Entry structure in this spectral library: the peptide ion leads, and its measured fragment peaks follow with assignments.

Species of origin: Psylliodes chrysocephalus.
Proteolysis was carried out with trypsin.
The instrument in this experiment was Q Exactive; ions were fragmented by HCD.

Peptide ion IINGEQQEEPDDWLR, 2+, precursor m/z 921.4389
129.102[490]; 172.072[1377] <int. NG>; 175.119[2095] <y1>; 187.071[247] <int. GE>; 199.180[4878] <a2>; 227.175[3040] <b2>
228.133[949] <int. IN>; 240.097[581] <int. EQ-H2O>; 257.123[592] <int. QQ>; 258.107[459] <int. EQ>; 284.087[626]; 285.155[379] <int. ING>
288.202[1104] <y2>; 301.114[2395] <int. NGE>; 315.130[424] <int. GEQ>; 341.218[1140] <b3>; 369.139[439]; 397.171[529]
398.238[681] <b4>; 412.146[480]; 414.198[1081] <int. INGE>; 429.171[728] <int. NGEQ>; 474.283[2474] <y3>; 477.126[249]
515.192[482]; 525.232[484]; 527.281[739] <b5>; 540.205[402]; 542.255[530]; 557.229[400]
589.308[1873] <y4>; 628.265[447]; 649.292[729] <y10-H2O++>; 655.337[640] <b6>; 658.304[238] <y10++>; 686.270[427]
704.331[410] <y5>; 783.387[632]; 799.352[242] <y13-H2O++>; 799.841[354] <y13-NH3++>; 800.357[392]; 801.389[10000] <y6>
815.317[409]; 858.401[1732]; 903.426[434]; 904.422[576]; 912.441[1089] <b8>; 913.430[584]
930.431[3591] <y7>; 1024.463[509] <b9-NH3>; 1041.469[935] <b9>; 1059.476[3872] <y8>; 1169.514[493] <y9-H2O>; 1170.507[1417] <y9-NH3>
1187.534[3032] <y9>; 1297.572[641] <y10-H2O>; 1298.568[1388] <y10-NH3>; 1315.595[2622] <y10>; 1359.732[538]; 1444.625[639] <y11>
1501.656[2551] <y12>; 1598.670[696] <y13-NH3>; 1615.695[2361] <y13>; 1739.753[242]
Match probability: 99%

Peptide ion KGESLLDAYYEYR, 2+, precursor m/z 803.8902
120.081[1749]; 129.102[7352]; 136.076[3356] <immonium Y>; 147.113[847]; 158.092[833] <y1-NH3>; 169.097[748] <b2-NH3>
173.129[1164] <int. SL-CO>; 175.119[3517] <y1>; 183.113[937] <int. SL-H2O>; 186.123[1631] <b2>; 201.123[1803] <int. SL>; 229.118[955] <int. LD>
258.145[744]; 274.104[682] <int. GES>; 288.202[1739]; 297.156[1320] <b3-H2O>; 315.167[3586] <b3>; 321.155[1260] <y2-NH3>
330.182[1124]; 338.182[8968] <y2>; 369.177[932]; 378.165[941]; 384.188[1279] <b4-H2O>; 387.188[721] <int. GESL>
402.198[1071] <b4>; 458.736[1343]; 467.223[1308] <y3>; 480.247[768] <b9-H2O++>; 487.287[2105] <a5>; 497.271[1896] <b5-H2O>
515.283[3280] <b5>; 560.273[1186]; 600.379[972]; 610.357[738] <b6-H2O>; 628.370[2558] <b6>; 630.292[2382] <y4>
632.336[1266]; 660.392[708]; 703.856[1810]; 743.393[3813] <b7>; 754.378[1439]; 779.403[2994]
786.392[1184]; 793.352[2564] <y5>; 794.891[3979] <precursor-H2O++>; 795.384[4652] <precursor-NH3++>; 814.426[1110] <b8>; 823.453[736]
864.389[8594] <y6>; 916.464[5269]; 929.437[1209]; 977.489[1005] <b9>; 979.416[10000] <y7>; 1028.505[727]
1029.542[1545]; 1092.501[9484] <y8>; 1130.597[1623]; 1205.581[3053] <y9>; 1259.648[925]; 1269.604[2139] <b11>
1292.618[4241] <y10>; 1406.703[770]; 1421.658[1838] <y11>; 1478.679[7809] <y12>
Match probability: 99%

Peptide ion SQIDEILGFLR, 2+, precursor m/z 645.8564
105.066[2686]; 106.943[149]; 119.507[150]; 119.518[111]; 120.081[166] <immonium F>; 159.092[104]
164.035[147]; 175.119[769] <y1>; 181.061[1595]; 183.076[152]; 188.103[395] <a2>; 198.087[300] <b2-H2O>
199.071[994] <b2-NH3>; 200.103[591]; 201.124[164] <int. ID-CO>; 216.098[10000] <b2>; 229.118[287] <int. ID>; 245.076[344] <int. DE>
263.139[161]; 271.177[139] <y2-NH3>; 284.160[272]; 288.203[476] <y2>; 299.171[116]; 305.113[161]
311.171[138] <b3-H2O>; 312.155[242] <b3-NH3>; 329.182[747] <b3>; 340.151[134] <int. IDE-H2O>; 358.161[716] <int. IDE>; 427.179[242] <b4-NH3>
435.271[384] <y3>; 444.206[315] <b4>; 460.166[113]; 471.242[232] <int. IDEI>; 492.293[2729] <y4>; 538.216[117]
555.237[219] <b5-H2O>; 556.229[175] <b5-NH3>; 563.327[145]; 573.250[436] <b5>; 588.350[145] <y5-NH3>; 593.334[285] <y10-H2O++>
605.377[2786] <y5>; 641.316[125]; 668.322[138] <b6-H2O>; 686.331[241] <b6>; 718.461[1688] <y6>; 829.495[185] <y7-H2O>
847.503[1891] <y7>; 891.503[136]; 962.531[5005] <y8>; 992.549[360]; 1057.609[120] <y9-H2O>; 1075.615[5063] <y9>
1091.621[243]; 1186.660[211]
Match probability: 99%

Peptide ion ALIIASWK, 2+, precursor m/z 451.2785
70.066[2070]; 72.081[910]; 74.061[155]; 83.980[161]; 84.081[434] <immonium K-NH3>; 86.097[10000] <immonium L/I>
87.056[1577]; 98.060[347]; 101.071[164]; 102.055[515]; 104.053[933]; 110.071[186]
120.066[562]; 120.081[1754]; 129.102[654] <y1-H2O>; 130.087[322] <y1-NH3>; 136.075[306]; 143.118[140]
146.063[1471]; 147.113[820] <y1>; 155.081[723]; 157.134[6548] <a2>; 159.091[722] <immonium W>; 174.058[1182]
175.119[811]; 183.149[1054]; 185.128[3789] <b2>; 197.128[188]; 199.180[1997] <int. LI-CO>; 201.123[180]
203.122[148]; 211.144[521]; 227.175[803] <int. LI>; 244.129[160]; 249.124[154]; 253.191[298]
260.196[168]; 268.165[527]; 288.102[303]; 298.212[1059] <b3>; 304.160[435]; 307.187[2632]
312.178[355]; 326.178[710]; 333.191[789] <y2>; 347.181[2217]; 375.234[355]; 395.175[158]
395.234[5029]; 403.228[1009]; 420.224[898] <y3>; 432.161[141]; 433.220[173]; 491.260[2433] <y4>
516.314[632]; 522.302[1042]; 604.344[2269] <y5>; 613.367[2120]; 635.374[158]; 692.407[1166]
716.415[510]; 717.427[1914] <y6>; 727.407[148]; 789.469[618]
Match probability: 99%

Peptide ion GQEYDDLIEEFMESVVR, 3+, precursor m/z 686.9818
147.112[437]; 152.033[734]; 159.091[426]; 169.061[2100] <b2-NH3>; 175.119[3469] <y1>; 186.087[3894] <b2>
201.124[615]; 203.117[509]; 213.086[834]; 215.139[493] <int. IE-CO>; 241.081[1404] <int. EE-H2O>; 243.133[1273] <int. IE>
249.123[498]; 251.120[867]; 257.160[522] <y2-NH3>; 259.092[2230] <int. EE>; 260.196[796]; 261.089[1066] <int. ME>
274.188[2264] <y2>; 298.102[794] <b3-NH3>; 315.132[1622] <b3>; 326.170[459]; 344.143[1004] <int. DDL>; 348.164[853]
372.176[443] <int. IEE>; 373.254[1530] <y3>; 377.143[818]; 388.149[439]; 394.124[1547] <int. YDD>; 408.153[407]
446.276[444]; 460.287[6929] <y4>; 467.723[1324]; 505.155[994]; 523.165[900] <int. EYDD>; 533.307[1165]
571.319[847] <y5-H2O>; 589.329[10000] <y5>; 593.219[473] <b5>; 616.367[488]; 636.247[1155]; 664.351[1766]
669.406[442]; 690.231[515] <b6-H2O>; 708.246[1045] <b6>; 720.371[9443] <y6>; 723.347[1287]; 749.332[501]
777.432[895]; 804.317[932]; 821.328[2883] <b7>; 851.399[969]; 867.439[6631] <y7>; 906.466[917]
916.403[514] <b8-H2O>; 934.426[2322] <b8>; 952.438[806]; 979.468[487] <y8-NH3>; 996.482[4336] <y8>; 1035.514[1032]
1063.462[462] <b9>; 1107.515[887] <y9-H2O>; 1125.521[6069] <y9>; 1238.604[1530] <y10>
Match probability: 99%